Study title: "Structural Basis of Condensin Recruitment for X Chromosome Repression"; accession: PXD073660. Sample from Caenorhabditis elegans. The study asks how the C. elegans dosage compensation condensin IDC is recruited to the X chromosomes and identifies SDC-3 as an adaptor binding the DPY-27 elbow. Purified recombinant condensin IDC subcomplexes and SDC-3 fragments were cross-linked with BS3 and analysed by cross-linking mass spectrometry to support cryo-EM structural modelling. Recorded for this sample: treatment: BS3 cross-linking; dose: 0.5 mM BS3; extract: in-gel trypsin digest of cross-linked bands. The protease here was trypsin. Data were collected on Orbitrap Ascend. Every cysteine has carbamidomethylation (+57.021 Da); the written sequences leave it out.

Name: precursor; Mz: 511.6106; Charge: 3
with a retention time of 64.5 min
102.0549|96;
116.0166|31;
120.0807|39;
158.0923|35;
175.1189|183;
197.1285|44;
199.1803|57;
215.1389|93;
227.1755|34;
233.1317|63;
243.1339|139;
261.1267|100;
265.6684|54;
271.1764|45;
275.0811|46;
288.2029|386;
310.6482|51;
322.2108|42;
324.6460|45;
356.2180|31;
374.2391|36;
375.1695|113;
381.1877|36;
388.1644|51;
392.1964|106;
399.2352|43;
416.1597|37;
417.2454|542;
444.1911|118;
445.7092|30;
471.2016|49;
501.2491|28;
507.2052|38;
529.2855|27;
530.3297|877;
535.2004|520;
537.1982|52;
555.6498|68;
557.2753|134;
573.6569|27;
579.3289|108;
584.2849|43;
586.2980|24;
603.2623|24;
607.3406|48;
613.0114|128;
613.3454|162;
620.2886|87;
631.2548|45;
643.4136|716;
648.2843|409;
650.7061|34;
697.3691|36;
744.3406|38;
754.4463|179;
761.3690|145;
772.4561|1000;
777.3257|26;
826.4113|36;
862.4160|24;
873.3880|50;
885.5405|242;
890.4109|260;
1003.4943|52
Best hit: M[Oxidation]INCLLELLELR, probability 0.99
Modifications: oxidation on M1; Precursor mass error: -0.2 ppm; Intensity explained: 84%; From protein: Condensin complex subunit 1 (dpy-28, Q9U2M1); Residues: 208-219; Protein's organism: Caenorhabditis elegans; Stretches of unproven order: M1-I2
Fragment annotation:
102.0549|96 = immonium E;
116.0166|31 = n/a;
120.0807|39 = n/a;
158.0923|35 = y1-17;
175.1189|183 = y1;
197.1285|44 = b2-64;
199.1803|57 = internal LL-28;
215.1389|93 = internal LE-28;
227.1755|34 = internal LL;
233.1317|63 = a2;
243.1339|139 = internal LE;
261.1267|100 = b2;
265.6684|54 = y4^2+;
271.1764|45 = y2-17;
275.0811|46 = internal NC;
288.2029|386 = y2;
310.6482|51 = n/a;
322.2108|42 = y5^2+;
324.6460|45 = n/a;
356.2180|31 = internal LLE;
374.2391|36 = n/a;
375.1695|113 = b3;
381.1877|36 = n/a;
388.1644|51 = internal INC;
392.1964|106 = n/a;
399.2352|43 = y3-18;
416.1597|37 = n/a;
417.2454|542 = y3;
444.1911|118 = n/a;
445.7092|30 = n/a;
471.2016|49 = b4-64;
501.2491|28 = internal INCL;
507.2052|38 = a4;
529.2855|27 = n/a;
530.3297|877 = y4;
535.2004|520 = b4;
537.1982|52 = n/a;
555.6498|68 = n/a;
557.2753|134 = n/a;
573.6569|27 = n/a;
579.3289|108 = n/a;
584.2849|43 = b5-64;
586.2980|24 = n/a;
603.2623|24 = n/a;
607.3406|48 = n/a;
613.0114|128 = n/a;
613.3454|162 = n/a;
620.2886|87 = a5;
631.2548|45 = b5-17;
643.4136|716 = y5;
648.2843|409 = b5;
650.7061|34 = n/a;
697.3691|36 = b6-64;
744.3406|38 = b6-17;
754.4463|179 = y6-18;
761.3690|145 = b6;
772.4561|1000 = y6;
777.3257|26 = n/a;
826.4113|36 = b7-64;
862.4160|24 = a7;
873.3880|50 = b7-17;
885.5405|242 = y7;
890.4109|260 = b7;
1003.4943|52 = b8